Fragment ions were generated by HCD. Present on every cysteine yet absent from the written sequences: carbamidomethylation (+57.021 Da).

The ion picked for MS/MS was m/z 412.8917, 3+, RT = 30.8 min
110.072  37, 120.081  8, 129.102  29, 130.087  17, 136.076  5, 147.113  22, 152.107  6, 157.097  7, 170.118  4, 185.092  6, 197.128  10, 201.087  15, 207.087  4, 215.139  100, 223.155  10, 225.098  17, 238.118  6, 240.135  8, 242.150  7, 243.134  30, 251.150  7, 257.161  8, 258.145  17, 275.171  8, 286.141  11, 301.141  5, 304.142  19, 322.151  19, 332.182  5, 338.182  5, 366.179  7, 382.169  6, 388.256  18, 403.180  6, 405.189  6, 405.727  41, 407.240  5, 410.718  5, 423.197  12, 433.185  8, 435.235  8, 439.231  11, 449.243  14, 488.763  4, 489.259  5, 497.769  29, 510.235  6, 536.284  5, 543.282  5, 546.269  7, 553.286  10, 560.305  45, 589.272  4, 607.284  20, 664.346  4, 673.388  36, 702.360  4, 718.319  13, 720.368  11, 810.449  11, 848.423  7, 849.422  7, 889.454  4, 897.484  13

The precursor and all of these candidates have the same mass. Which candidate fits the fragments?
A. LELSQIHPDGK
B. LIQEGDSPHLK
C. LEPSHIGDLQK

C, peptide LEPSHIGDLQK. Match counts for b and y ions: 3 for A, 1 for B and 11 for C.

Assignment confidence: confident
Peaks accounted for:
- 110.072: immonium H
- 129.102: y1-H2O
- 130.087: y1-NH3
- 147.113: y1
- 157.097: internal PS-CO
- 185.092: internal PS
- 207.087: internal SH-H2O
- 215.139: a2
- 223.155: internal HI-CO
- 225.098: internal SH
- 242.150: internal LQ
- 243.134: b2
- 251.150: internal HI
- 257.161: y2-H2O
- 258.145: y2-NH3
- 275.171: y2
- 286.141: internal IGD
- 304.142: internal PSH-H2O
- 322.151: internal PSH
- 332.182: y9+++
- 338.182: internal SHI
- 388.256: y3
- 405.727: y7++
- 423.197: internal HIGD
- 435.235: internal PSHI
- 449.243: y8++
- 488.763: y9-H2O++
- 489.259: y9-NH3++
- 497.769: y9++
- 543.282: y5-NH3
- 546.269: b5-H2O
- 553.286: y10-H2O++
- 560.305: y5
- 607.284: internal PSHIGD
- 673.388: y6
- 810.449: y7
- 897.484: y8